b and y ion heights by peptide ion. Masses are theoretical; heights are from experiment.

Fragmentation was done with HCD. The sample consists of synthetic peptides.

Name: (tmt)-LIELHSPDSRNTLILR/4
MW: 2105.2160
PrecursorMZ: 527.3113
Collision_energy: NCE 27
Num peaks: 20
175.119 280 y1+
343.254 30 b1+
365.235 40 y6++
401.287 10 y3+
418.266 250 b5++
424.574 10 y11+++
456.338 40 b2+
461.782 320 b6++
470.260 160 y12+++
486.801 999 y8++
507.955 200 y13+++
510.308 20 b7++
544.315 40 y9++
567.821 430 b8++
569.319 20 b13+++
585.381 220 b3+
592.841 490 y10++
636.357 559 y11++
698.465 190 b4+
704.886 70 y12++

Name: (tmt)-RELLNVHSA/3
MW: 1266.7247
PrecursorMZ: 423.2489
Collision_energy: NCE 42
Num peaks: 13
177.087 150 y2+
193.639 60 b1++
258.161 130 b2++
314.146 30 y3+
314.703 100 b3++
371.245 170 b4++
386.271 30 b1+
428.266 999 b5++
477.800 40 b6++
515.314 20 b2+
628.398 30 b3+
741.482 40 b4+
855.525 190 b5+

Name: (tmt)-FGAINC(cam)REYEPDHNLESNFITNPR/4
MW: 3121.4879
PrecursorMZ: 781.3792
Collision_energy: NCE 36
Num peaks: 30
175.119 90 y1+
272.172 70 y2+
377.239 10 b1+
386.215 20 y3+
434.260 20 b2+
487.262 80 y4+
505.297 50 b3+
524.782 40 b7++
589.303 30 b8++
600.346 160 y5+
606.953 210 b13+++
618.381 40 b4+
644.967 460 b14+++
670.835 40 b9++
682.662 60 b15+++
721.363 90 y12++
725.676 60 b16+++
732.424 40 b5+
735.356 380 b10++
747.415 120 y6+
792.701 40 b18+++
827.403 30 y14++
841.396 999 b12++
861.458 140 y7+
909.925 100 b13++
948.490 290 y8+
966.947 30 b14++
1077.532 280 y9+
1190.616 160 y10+
1304.659 80 y11+

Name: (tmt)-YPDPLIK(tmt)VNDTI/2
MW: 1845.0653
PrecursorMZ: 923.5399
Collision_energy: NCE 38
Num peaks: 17
393.234 889 b1+
490.286 40 b2+
605.313 999 b3+
621.387 10 y9++
643.400 140 b7++
692.934 60 b8++
702.366 10 b4+
749.955 40 b9++
807.469 240 b10++
815.450 90 b5+
857.993 50 b11++
918.546 210 y6+
928.534 70 b6+
1031.630 90 y7+
1241.767 380 y9+
1356.794 10 y10+
1453.846 140 y11+

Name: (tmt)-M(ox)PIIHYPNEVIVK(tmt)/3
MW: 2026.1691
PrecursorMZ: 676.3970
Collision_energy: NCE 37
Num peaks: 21
376.276 899 y1+
377.206 240 b1+
419.246 609 b5++
474.258 20 b2+
475.344 999 y2+
500.778 80 b6++
514.321 80 y7++
587.342 290 b3+
588.428 919 y3+
595.853 30 y8++
606.326 20 b8++
670.847 70 b9++
687.497 360 y4+
700.427 799 b4+
720.381 20 b10++
816.539 140 y5+
837.485 180 b5+
930.582 110 y6+
1000.549 50 b6+
1027.635 370 y7+
1190.698 30 y8+

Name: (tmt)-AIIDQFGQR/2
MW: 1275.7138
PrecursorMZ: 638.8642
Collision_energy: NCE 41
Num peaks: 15
175.119 659 y1+
301.207 959 b1+
303.178 60 y2+
360.199 110 y3+
414.291 809 b2+
507.267 120 y4+
527.375 370 b3+
635.326 909 y5+
642.402 999 b4+
750.353 110 y6+
770.461 340 b5+
863.437 120 y7+
917.529 50 b6+
974.551 40 b7+
976.521 110 y8+

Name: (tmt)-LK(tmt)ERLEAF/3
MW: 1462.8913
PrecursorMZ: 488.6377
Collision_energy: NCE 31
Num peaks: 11
166.086 999 y1+
237.123 319 y2+
343.254 106 b1+
350.760 149 b2++
415.281 446 b3++
493.332 85 b4++
561.329 234 y7++
614.395 382 b6++
635.351 212 y5+
649.913 170 b7++
764.394 64 y6+

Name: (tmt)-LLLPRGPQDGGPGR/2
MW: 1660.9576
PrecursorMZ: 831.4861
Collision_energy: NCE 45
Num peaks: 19
175.119 300 y1+
232.140 30 y2+
329.193 80 y3+
343.254 979 b1+
386.215 60 y4+
443.236 999 y5+
456.338 909 b2+
547.279 20 y11++
558.263 30 y6+
569.422 490 b3+
610.372 60 b9++
638.882 20 b10++
666.475 10 b4+
667.393 10 b11++
783.374 50 y8+
822.576 30 b5+
840.396 120 y9+
1104.709 20 b8+
1219.736 110 b9+

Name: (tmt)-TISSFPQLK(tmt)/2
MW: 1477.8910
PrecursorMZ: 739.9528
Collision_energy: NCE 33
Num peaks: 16
331.218 380 b1+
357.739 30 y4++
376.276 410 y1+
444.302 310 b2+
489.360 190 y2+
531.334 220 b3+
617.418 40 y3+
618.366 320 b4+
714.471 999 y4+
765.434 539 b5+
861.540 130 y5+
948.572 120 y6+
990.546 100 b7+
1035.604 240 y7+
1103.630 90 b8+
1148.688 120 y8+

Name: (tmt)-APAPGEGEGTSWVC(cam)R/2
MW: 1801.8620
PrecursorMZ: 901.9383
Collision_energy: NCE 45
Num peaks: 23
175.119 470 y1+
301.207 999 b1+
335.150 180 y2+
398.260 290 b2+
434.218 110 y3+
469.297 450 b3+
620.297 120 y4+
623.371 50 b5+
707.329 100 y5+
752.414 100 b6+
808.377 40 y6+
809.435 60 b7+
865.398 230 y7+
938.478 40 b8+
994.441 30 y8+
995.500 40 b9+
1051.463 160 y9+
1096.547 10 b10+
1180.505 30 y10+
1237.527 90 y11+
1334.579 60 y12+
1405.616 10 y13+
1502.669 30 y14+